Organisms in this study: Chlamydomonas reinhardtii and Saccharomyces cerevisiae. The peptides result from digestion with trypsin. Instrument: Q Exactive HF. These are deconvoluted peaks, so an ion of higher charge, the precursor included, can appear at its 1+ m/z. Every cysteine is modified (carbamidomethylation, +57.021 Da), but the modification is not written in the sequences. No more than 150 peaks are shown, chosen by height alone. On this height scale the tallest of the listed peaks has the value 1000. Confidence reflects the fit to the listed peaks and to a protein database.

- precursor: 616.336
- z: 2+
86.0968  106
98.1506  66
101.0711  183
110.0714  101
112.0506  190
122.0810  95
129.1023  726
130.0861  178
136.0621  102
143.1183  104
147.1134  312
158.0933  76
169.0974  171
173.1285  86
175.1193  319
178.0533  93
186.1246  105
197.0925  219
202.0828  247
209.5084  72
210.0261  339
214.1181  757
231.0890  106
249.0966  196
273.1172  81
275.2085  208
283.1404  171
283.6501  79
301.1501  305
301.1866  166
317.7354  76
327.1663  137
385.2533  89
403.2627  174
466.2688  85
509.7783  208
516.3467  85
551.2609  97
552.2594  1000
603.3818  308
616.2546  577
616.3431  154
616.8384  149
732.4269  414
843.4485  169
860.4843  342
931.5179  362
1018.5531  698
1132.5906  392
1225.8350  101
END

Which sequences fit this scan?
VNSAQESIQKK
Certainty: 99%

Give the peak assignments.
86.0968 (imm. L/I), 101.0711 (imm. Q), 129.1023 (y1-H2O), 130.0861 (y1-NH3), 147.1134 (y1), 186.1246 (a2), 197.0925 (b2-NH3), 202.0828 (int. NS), 214.1181 (b2), 273.1172 (int. NSA), 275.2085 (y2), 283.1404 (b3-H2O), 301.1501 (b3), 385.2533 (y3-H2O), 403.2627 (y3), 466.2688 (y8^2), 509.7783 (y9^2), 516.3467 (y4), 603.3818 (y5), 732.4269 (y6), 843.4485 (y7-NH3), 860.4843 (y7), 931.5179 (y8), 1018.5531 (y9), 1132.5906 (y10)

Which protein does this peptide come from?
Protein SLA2 (SLA2, P33338, Saccharomyces cerevisiae), residues 506 to 516.

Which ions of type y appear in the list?
y1, y2, y3, y4, y5, y6, y7, y8, y9 and y10.